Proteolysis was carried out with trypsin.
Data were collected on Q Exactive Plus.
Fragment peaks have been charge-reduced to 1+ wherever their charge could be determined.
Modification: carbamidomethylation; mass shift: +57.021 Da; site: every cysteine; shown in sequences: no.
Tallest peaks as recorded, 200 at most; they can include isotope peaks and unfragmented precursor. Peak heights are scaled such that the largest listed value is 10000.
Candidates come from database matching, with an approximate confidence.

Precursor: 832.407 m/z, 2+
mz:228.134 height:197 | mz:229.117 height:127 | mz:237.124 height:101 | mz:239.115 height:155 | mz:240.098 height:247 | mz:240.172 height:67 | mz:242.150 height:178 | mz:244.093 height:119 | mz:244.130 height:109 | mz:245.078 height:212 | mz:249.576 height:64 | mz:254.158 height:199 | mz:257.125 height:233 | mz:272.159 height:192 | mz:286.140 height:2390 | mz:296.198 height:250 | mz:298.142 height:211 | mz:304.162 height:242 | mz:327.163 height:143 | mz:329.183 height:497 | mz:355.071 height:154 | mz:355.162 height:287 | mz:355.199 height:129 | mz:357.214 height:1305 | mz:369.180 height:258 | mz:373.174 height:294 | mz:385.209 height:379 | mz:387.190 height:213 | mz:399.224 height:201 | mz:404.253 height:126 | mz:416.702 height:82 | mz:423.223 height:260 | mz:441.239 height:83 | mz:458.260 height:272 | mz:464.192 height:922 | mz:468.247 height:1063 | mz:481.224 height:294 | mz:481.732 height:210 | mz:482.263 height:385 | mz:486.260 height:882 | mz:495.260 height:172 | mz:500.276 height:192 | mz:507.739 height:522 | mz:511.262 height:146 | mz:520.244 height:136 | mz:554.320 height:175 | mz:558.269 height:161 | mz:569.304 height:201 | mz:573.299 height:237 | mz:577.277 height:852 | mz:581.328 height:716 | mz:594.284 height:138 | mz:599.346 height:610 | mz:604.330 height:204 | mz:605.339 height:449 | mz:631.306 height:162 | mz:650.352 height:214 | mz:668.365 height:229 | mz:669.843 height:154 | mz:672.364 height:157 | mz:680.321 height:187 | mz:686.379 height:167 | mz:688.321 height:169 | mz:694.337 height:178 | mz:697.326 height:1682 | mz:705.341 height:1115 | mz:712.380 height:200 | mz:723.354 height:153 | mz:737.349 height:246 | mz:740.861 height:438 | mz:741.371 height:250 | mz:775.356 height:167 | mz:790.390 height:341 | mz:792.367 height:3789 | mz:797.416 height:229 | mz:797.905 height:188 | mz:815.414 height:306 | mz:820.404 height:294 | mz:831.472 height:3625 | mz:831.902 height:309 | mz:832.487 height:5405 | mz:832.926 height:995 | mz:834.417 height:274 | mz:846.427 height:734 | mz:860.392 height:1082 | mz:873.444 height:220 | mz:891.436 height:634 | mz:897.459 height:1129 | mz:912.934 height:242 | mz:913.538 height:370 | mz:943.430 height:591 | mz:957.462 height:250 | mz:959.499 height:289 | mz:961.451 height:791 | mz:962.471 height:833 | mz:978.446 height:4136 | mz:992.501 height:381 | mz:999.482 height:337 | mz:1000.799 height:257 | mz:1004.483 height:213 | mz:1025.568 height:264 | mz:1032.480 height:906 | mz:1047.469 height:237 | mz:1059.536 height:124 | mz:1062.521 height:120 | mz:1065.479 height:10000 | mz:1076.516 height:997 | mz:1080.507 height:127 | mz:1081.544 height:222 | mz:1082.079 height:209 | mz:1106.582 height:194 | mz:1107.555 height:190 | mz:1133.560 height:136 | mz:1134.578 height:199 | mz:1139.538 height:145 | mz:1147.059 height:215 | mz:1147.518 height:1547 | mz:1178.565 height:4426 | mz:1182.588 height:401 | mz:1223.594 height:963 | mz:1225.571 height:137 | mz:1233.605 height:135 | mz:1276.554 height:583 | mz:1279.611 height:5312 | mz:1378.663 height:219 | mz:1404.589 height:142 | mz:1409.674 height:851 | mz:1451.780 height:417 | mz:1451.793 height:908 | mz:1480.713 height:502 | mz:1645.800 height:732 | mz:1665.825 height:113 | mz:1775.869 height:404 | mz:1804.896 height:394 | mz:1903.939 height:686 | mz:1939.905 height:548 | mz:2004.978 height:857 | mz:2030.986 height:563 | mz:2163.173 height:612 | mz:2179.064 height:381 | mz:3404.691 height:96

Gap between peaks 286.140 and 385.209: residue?
The distance between the peaks is 99.069, which fits the residue mass of valine (V), 99.068.

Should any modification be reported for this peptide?
No, none to report.

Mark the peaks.
242.150 internal-QL, 286.140 b3, 304.162 y2, 329.183 internal-SQL, 357.214 a4, 373.174 internal-GDVT, 385.209 b4, 458.260 a5, 464.192 y3, 468.247 b5-18, 486.260 b5, 577.277 y4, 581.328 b6-18, 599.346 b6, 631.306 y10-18^2, 668.365 b7-18, 686.379 b7, 705.341 y5, 792.367 y6, 978.446 y7, 1047.469 y8-18, 1065.479 y8, 1178.565 y9, 1279.611 y10

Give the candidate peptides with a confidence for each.
LGDVTLSWSQLCER (99%)